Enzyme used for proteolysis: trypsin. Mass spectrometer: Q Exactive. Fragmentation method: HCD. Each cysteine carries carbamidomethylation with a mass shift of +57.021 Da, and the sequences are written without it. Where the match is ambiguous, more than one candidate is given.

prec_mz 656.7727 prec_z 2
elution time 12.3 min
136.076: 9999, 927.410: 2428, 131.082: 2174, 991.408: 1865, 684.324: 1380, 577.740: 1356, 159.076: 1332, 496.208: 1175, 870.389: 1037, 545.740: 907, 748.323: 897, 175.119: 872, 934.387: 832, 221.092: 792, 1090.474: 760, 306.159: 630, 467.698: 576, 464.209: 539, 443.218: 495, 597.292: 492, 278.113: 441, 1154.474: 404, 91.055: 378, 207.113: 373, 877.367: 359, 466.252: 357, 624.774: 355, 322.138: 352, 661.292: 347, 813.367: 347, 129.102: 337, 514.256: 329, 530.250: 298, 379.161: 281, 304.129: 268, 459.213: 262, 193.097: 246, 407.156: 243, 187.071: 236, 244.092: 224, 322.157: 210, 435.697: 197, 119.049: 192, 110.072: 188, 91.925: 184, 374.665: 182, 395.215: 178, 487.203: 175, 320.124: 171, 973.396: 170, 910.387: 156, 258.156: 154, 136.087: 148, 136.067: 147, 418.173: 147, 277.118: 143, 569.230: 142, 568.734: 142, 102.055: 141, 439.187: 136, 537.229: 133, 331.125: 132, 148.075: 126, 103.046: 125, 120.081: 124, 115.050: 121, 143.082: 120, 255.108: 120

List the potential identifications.
1. SAYGGESM(ox)AHMR | highly likely
2. SAYGGESMAHM(ox)R | less likely
The peaks do not settle the modification site.

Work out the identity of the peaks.
imm(E) 102.055 | imm(H) 110.072 | GG internal 115.050 | a2 131.082 | imm(Y) 136.076 | b2 159.076 | y1 175.119 | GE internal 187.071 | YG-CO internal 193.097 | YG internal 221.092 | GGE internal 244.092 | YGG internal 278.113 | b3-H2O 304.129 | y2 306.159 | b3 322.138 | GGES internal 331.125 | y6²⁺ 374.665 | b4 379.161 | YGGE internal 407.156 | b5-H2O 418.173 | y8-CH4SO²⁺ 435.697 | y7²⁺ 439.187 | y3 443.218 | y9-CH4SO²⁺ 464.209 | y8²⁺ 467.698 | y9-H2O²⁺ 487.203 | y9²⁺ 496.208 | y4 514.256 | y10-CH4SO²⁺ 545.740 | y10-H2O²⁺ 568.734 | y10-NH3²⁺ 569.230 | y10²⁺ 577.740 | y5-CH4SO 597.292 | precursor-CH4SO²⁺ 624.774 | y5 661.292 | y6-CH4SO 684.324 | y6 748.323 | y7-CH4SO 813.367 | y8-CH4SO 870.389 | y7 877.367 | y9-CH4SO 927.410 | y8 934.387 | y9-H2O 973.396 | y9 991.408 | y10-CH4SO 1090.474 | y10 1154.474

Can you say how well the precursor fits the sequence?
The error is -2.1 ppm relative to the theoretical m/z of 656.7741.

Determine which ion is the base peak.
The signal at m/z 136.076 is annotated imm(Y): the immonium ion of tyrosine.

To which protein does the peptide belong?
Rubrerythrin (Cthe_1771, A3DGB3, Acetivibrio thermocellus), residues 14 to 25; number of other genes with the same peptide: 1.